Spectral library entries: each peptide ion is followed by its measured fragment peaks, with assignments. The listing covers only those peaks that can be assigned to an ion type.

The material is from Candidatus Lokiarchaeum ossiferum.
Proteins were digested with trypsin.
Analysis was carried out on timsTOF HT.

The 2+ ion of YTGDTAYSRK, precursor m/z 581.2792
265.115	18	b2
449.225	23	y8^2
491.238	18	y9-17^2
553.310	27	y4
707.385	12	y6-18
725.390	14	y6
840.427	23	y7
880.425	14	y8-17
897.449	100	y8
980.476	14	y9-18
998.483	48	y9
Confidence in the match: 98%

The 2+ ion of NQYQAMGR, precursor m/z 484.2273
226.082	6	b2-17
232.141	12	y2
406.167	17	b3
434.214	15	y4
562.279	34	y5
725.340	100	y6
Confidence in the match: 95%

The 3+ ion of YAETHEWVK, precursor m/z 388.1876
349.684	17	y5^2
400.206	72	y6^2
432.264	33	y3
455.723	60	y7-18^2
491.740	20	y8-17^2
497.198	51	int(ETHE)
500.250	82	y8^2
543.285	32	y4-18
554.238	36	int(THEW)
561.302	40	y4
698.365	100	y5
799.407	63	y6
Confidence in the match: 99%

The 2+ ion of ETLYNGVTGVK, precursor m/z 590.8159
344.181	15	b3
386.235	14	y4-18
404.252	10	y4
526.286	12	y10^2
560.349	30	y6
657.367	8	y7-17
674.385	92	y7
819.446	11	y8-18
837.447	100	y8
917.448	7	b9-18
950.535	28	y9
Confidence in the match: 99%